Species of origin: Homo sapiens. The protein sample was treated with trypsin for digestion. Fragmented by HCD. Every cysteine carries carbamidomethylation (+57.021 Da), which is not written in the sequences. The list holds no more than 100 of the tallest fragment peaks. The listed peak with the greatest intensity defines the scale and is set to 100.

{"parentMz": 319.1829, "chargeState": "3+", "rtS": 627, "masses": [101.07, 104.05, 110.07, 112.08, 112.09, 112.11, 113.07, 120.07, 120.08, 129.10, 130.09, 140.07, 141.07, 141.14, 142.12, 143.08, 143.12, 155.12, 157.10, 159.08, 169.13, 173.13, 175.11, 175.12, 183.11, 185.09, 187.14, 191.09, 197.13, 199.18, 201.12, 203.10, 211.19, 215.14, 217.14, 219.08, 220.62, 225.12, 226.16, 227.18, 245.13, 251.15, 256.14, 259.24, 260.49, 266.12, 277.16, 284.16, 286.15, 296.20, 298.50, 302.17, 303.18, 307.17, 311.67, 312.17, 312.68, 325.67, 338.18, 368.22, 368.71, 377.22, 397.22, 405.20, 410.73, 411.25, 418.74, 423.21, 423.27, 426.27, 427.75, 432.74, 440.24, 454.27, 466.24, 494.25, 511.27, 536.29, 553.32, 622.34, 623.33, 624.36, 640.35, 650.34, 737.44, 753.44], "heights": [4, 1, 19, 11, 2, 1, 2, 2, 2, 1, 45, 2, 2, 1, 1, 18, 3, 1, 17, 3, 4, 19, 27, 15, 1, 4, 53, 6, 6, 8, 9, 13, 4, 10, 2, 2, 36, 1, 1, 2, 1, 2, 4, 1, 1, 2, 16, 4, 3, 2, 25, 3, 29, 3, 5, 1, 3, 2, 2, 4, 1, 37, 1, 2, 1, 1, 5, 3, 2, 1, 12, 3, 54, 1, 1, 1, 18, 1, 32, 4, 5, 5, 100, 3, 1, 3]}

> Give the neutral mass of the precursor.
954.527 Da, i.e. (m/z − 1.00728) × 3.

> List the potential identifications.
TTLSLHQR
Posterior probability: 99%

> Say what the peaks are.
101.07 immonium Q | 110.07 immonium H | 112.09 immonium R-NH3 | 173.13 internal LS-CO | 175.11 a2 | 175.12 y1 | 183.11 internal LS-H2O | 185.09 b2-H2O | 187.14 internal TL-CO | 197.13 internal TL-H2O | 201.12 internal LS | 203.10 b2 | 215.14 internal TL | 220.62 y3++ | 251.15 internal LH | 266.12 internal HQ | 277.16 y4++ | 284.16 internal TLS-H2O | 286.15 y2-NH3 | 302.17 internal TLS | 303.18 y2 | 311.67 y5-H2O++ | 312.17 y5-NH3++ | 338.18 internal SLH | 368.22 y6-H2O++ | 368.71 y6-NH3++ | 377.22 y6++ | 418.74 y7-H2O++ | 423.21 y3-NH3 | 427.75 y7++ | 440.24 y3 | 466.24 internal SLHQ | 536.29 y4-NH3 | 553.32 y4 | 622.34 y5-H2O | 623.33 y5-NH3 | 640.35 y5 | 753.44 y6

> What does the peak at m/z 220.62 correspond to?
The signal at m/z 220.62 corresponds to y3++, namely the last 3 residues (HQR), charge 2+.